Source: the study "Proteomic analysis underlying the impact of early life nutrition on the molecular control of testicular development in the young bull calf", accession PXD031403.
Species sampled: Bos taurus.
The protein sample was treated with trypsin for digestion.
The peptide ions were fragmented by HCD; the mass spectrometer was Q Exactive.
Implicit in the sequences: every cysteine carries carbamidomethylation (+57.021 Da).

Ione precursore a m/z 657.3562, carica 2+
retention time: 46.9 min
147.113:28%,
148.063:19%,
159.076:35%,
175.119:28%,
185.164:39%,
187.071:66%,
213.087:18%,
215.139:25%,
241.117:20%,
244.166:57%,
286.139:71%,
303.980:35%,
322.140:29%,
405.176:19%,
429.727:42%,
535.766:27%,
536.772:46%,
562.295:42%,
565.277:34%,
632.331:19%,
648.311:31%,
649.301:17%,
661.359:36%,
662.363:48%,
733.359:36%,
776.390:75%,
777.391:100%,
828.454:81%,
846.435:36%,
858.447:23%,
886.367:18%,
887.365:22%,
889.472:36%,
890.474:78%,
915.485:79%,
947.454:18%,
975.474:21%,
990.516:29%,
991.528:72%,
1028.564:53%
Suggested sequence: DAVLSPVNANVSK
Confidence: firm, 99%
Competing matches: none found
Modified residues: none
Mass error: -0.6 ppm
Share of listed intensity explained: 27%
Species: Bos taurus
Assigned peaks: 147.11 is y1; 632.33 is y6; 828.45 is y8; 915.49 is y9; 1028.56 is y10; 187.07 is b2; 286.14 is b3; 159.08 is a2